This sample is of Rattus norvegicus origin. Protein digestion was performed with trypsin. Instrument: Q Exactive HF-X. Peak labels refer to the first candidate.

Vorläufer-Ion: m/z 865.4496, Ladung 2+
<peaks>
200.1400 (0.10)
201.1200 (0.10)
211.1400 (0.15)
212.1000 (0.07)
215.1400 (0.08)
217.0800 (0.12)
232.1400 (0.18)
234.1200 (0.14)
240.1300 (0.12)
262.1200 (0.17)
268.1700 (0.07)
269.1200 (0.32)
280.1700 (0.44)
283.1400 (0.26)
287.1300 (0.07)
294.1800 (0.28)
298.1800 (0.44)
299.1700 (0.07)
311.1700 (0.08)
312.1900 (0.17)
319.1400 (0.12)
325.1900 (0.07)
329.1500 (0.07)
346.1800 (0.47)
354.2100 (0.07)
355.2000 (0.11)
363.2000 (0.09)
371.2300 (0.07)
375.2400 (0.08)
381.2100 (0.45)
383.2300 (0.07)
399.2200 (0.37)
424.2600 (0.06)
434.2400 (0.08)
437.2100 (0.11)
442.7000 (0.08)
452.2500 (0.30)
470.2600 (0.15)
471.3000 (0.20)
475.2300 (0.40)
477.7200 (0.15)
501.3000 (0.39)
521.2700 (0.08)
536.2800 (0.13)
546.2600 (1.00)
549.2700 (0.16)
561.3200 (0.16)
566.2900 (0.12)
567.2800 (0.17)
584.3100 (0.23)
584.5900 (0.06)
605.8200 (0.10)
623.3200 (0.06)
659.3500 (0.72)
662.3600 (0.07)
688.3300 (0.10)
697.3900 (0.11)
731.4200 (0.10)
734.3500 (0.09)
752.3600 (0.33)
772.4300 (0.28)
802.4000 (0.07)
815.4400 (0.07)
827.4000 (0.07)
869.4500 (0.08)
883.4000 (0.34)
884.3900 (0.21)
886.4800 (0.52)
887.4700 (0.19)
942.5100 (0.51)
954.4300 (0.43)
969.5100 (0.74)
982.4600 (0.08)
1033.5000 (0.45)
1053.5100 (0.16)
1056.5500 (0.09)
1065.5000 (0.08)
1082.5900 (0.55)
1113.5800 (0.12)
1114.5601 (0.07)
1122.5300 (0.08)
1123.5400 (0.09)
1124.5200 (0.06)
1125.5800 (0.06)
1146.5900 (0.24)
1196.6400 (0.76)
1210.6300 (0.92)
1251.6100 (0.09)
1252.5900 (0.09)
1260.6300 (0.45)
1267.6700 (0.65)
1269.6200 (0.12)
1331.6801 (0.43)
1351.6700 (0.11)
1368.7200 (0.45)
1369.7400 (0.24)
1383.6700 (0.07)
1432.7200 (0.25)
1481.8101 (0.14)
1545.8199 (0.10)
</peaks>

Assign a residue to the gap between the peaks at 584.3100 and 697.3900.
Here the gap is 113.0800, a match for leucine or isoleucine (L/I) with its residue mass of 113.0841.

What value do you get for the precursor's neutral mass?
Take the m/z, subtract 1.00728, multiply what remains by 2, and you get 1728.885 Da.

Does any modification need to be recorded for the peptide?
Affirmative: oxidation on M8.

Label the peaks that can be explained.
y2 at 232.1400, b3-H2O at 280.1700, internal PLT-H2O at 294.1800, b3 at 298.1800, internal ANL at 299.1700, internal PLT at 312.1900, y3 at 346.1800, a4 at 371.2300, b4-H2O at 381.2100, internal PLTA at 383.2300, b4 at 399.2200, b5-H2O at 452.2500, b5 at 470.2600, y4 at 475.2300, y5 at 546.2600, b6-H2O at 566.2900, b6-NH3 at 567.2800, b6 at 584.3100, y6 at 659.3500, b7 at 697.3900, y7 at 772.4300, b8-NH3 at 827.4000, y8-NH3 at 869.4500, y8 at 886.4800, y9-CH4SO at 969.5100, y9 at 1033.5000, y10-CH4SO at 1082.5900, y10 at 1146.5900, y11-CH4SO at 1196.6400, y11 at 1260.6300, y12-CH4SO at 1267.6700, y12 at 1331.6801, y13-CH4SO at 1368.7200, y13 at 1432.7200, y14-CH4SO at 1481.8101, y14 at 1545.8199

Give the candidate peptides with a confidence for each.
SPLTANLM[Oxidation]NLLAENGR
Conf.: 0.99

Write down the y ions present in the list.
y2, y3, y4, y5, y6, y7, y8, y9, y10, y11, y12, y13 and y14.

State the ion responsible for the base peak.
m/z 546.2600 is labelled y5, which refers to the last 5 residues (AENGR), charge 1+.